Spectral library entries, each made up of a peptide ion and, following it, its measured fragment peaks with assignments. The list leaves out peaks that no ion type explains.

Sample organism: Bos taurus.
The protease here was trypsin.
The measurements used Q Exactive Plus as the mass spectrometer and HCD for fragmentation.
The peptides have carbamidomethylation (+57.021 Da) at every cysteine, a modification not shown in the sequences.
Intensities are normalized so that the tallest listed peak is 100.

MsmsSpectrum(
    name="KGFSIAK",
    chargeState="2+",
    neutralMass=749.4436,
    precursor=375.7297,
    msms={
    120.081: (8, "immonium F"),
    129.102: (100, "y1-H2O"),
    130.086: (54, "y1-NH3"),
    147.113: (79, "y1"),
    168.114: (1, "b2-H2O"),
    169.097: (6, "b2-NH3"),
    177.103: (2, "GF-CO internal"),
    186.124: (2, "b2"),
    200.139: (7, "y2-H2O"),
    201.124: (8, "y2-NH3"),
    205.098: (2, "GF internal"),
    218.150: (32, "y2"),
    274.119: (12, "GFS-H2O internal"),
    292.130: (15, "GFS internal"),
    315.183: (2, "b3-H2O"),
    316.164: (4, "b3-NH3"),
    330.181: (4, "FSI-H2O internal"),
    331.234: (5, "y3"),
    333.193: (1, "b3"),
    348.192: (1, "FSI internal"),
    367.216: (34, "p-NH3^2"),
    402.213: (4, "b4-H2O"),
    403.200: (6, "b4-NH3"),
    405.215: (5, "GFSI internal"),
    418.266: (10, "y4"),
    420.225: (5, "b4"),
    505.315: (6, "a5"),
    515.299: (7, "b5-H2O"),
    533.310: (8, "b5"),
    565.336: (9, "y5"),
    576.351: (6, "a6"),
    586.335: (2, "b6-H2O"),
    587.326: (4, "b6-NH3"),
    604.346: (6, "b6"),
    622.356: (65, "y6")
}
)
How sure: confident, 99%

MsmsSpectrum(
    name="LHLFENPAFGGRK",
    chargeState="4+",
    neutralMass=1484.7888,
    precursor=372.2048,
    msms={
    120.081: (78, "immonium F"),
    129.102: (4, "y1-H2O"),
    130.086: (2, "y1-NH3"),
    141.102: (39, "PA-CO internal"),
    147.113: (2, "y1"),
    169.097: (34, "PA internal"),
    209.132: (4, "y4^2"),
    212.102: (2, "NP internal"),
    223.155: (15, "a2"),
    233.164: (7, "LF-CO internal"),
    244.810: (40, "y7^3"),
    251.150: (100, "b2"),
    261.160: (2, "LF internal"),
    282.666: (19, "y5^2"),
    318.186: (13, "y6^2"),
    343.208: (2, "y3-NH3"),
    346.223: (6, "b3-H2O"),
    360.234: (4, "y3"),
    364.234: (94, "b3"),
    366.711: (82, "y7^2"),
    398.218: (5, "HLF internal"),
    400.229: (2, "y4-NH3"),
    415.219: (4, "y8-NH3^2"),
    417.256: (50, "y4"),
    423.730: (2, "y8^2"),
    479.741: (2, "y9-NH3^2"),
    483.309: (10, "a4"),
    511.303: (24, "b4"),
    527.263: (6, "HLFE internal"),
    547.300: (5, "y5-NH3"),
    564.325: (60, "y5"),
    612.350: (5, "a5"),
    618.334: (2, "y11^2"),
    635.363: (41, "y6"),
    640.346: (13, "b5"),
    732.410: (4, "y7"),
    754.390: (2, "b6")
}
)
How sure: confident, 99%

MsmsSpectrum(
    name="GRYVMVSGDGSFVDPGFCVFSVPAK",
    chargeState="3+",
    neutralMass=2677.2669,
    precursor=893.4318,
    msms={
    120.081: (70, "immonium F"),
    129.102: (11, "y1-H2O"),
    130.086: (8, "y1-NH3"),
    133.043: (4, "immonium C(cam)"),
    136.075: (4, "immonium Y"),
    141.102: (7, "PA-CO internal"),
    145.061: (3, "SG internal"),
    147.113: (20, "y1"),
    155.081: (14, "PG internal"),
    169.097: (8, "PA internal"),
    185.092: (4, "DP-CO internal"),
    187.108: (5, "VS internal"),
    200.140: (3, "y2-H2O"),
    203.121: (6, "VM-CO internal"),
    207.113: (3, "SF-CO internal"),
    213.087: (4, "DP internal"),
    214.130: (3, "b2"),
    218.150: (14, "y2"),
    219.149: (9, "FV-CO internal"),
    231.116: (4, "VM internal"),
    235.108: (3, "SF internal"),
    247.144: (5, "FV internal"),
    270.109: (7, "DPG internal"),
    297.192: (4, "y3-H2O"),
    302.150: (8, "PGF internal"),
    315.203: (100, "y3"),
    317.109: (5, "SGDG internal"),
    362.172: (6, "FVD internal"),
    407.176: (6, "FCV internal"),
    414.271: (10, "y4"),
    417.175: (3, "DPGF internal"),
    448.268: (3, "a4"),
    462.181: (13, "PGFC internal"),
    476.263: (10, "b4"),
    501.304: (10, "y5"),
    502.734: (3, "b10-H2O^2"),
    546.249: (4, "b11-H2O^2"),
    561.250: (14, "PGFCV internal"),
    604.810: (36, "y11^2"),
    607.302: (15, "b5"),
    648.373: (16, "y6"),
    678.378: (10, "a6"),
    706.372: (27, "b6"),
    747.433: (9, "y7"),
    793.401: (8, "b7"),
    850.418: (5, "b8"),
    907.472: (14, "y8"),
    965.451: (24, "b9"),
    1022.471: (7, "b10"),
    1054.542: (6, "y9"),
    1081.515: (5, "a11"),
    1091.494: (21, "b11-H2O"),
    1109.505: (23, "b11"),
    1208.615: (40, "y11"),
    1228.574: (15, "a12"),
    1256.572: (21, "b12"),
    1323.641: (14, "y12"),
    1327.647: (10, "a13"),
    1355.640: (9, "b13"),
    1422.706: (5, "y13"),
    1470.669: (40, "b14")
}
)
How sure: confident, 99%

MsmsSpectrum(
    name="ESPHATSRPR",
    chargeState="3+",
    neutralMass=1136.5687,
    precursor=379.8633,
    msms={
    157.097: (2, "SP-CO internal"),
    157.109: (2, "y1-H2O"),
    175.119: (6, "y1"),
    181.108: (2, "HA-CO internal"),
    185.092: (2, "SP internal"),
    189.087: (19, "a2"),
    199.072: (14, "b2-H2O"),
    207.124: (12, "PH-CO internal"),
    209.104: (11, "HA internal"),
    217.082: (6, "b2"),
    235.119: (25, "PH internal"),
    258.156: (3, "y4^2"),
    272.172: (10, "y2"),
    275.488: (41, "y7^3"),
    296.123: (2, "b3-H2O"),
    307.839: (72, "y8^3"),
    308.680: (15, "y5^2"),
    335.192: (3, "y6-H2O^2"),
    336.848: (10, "y9^3"),
    344.198: (74, "y6^2"),
    373.860: (67, "p-H2O^3"),
    403.721: (5, "y7-H2O^2"),
    404.215: (12, "y7-NH3^2"),
    412.728: (100, "y7^2"),
    433.183: (7, "b4-H2O"),
    452.252: (1, "y8-H2O^2"),
    452.743: (6, "y8-NH3^2"),
    461.254: (57, "y8^2"),
    498.279: (2, "y4-NH3"),
    504.770: (3, "y9^2"),
    515.299: (1, "y4"),
    599.330: (2, "y5-NH3"),
    616.353: (7, "y5"),
    670.360: (7, "y6-NH3"),
    687.388: (11, "y6")
}
)
How sure: confident, 99%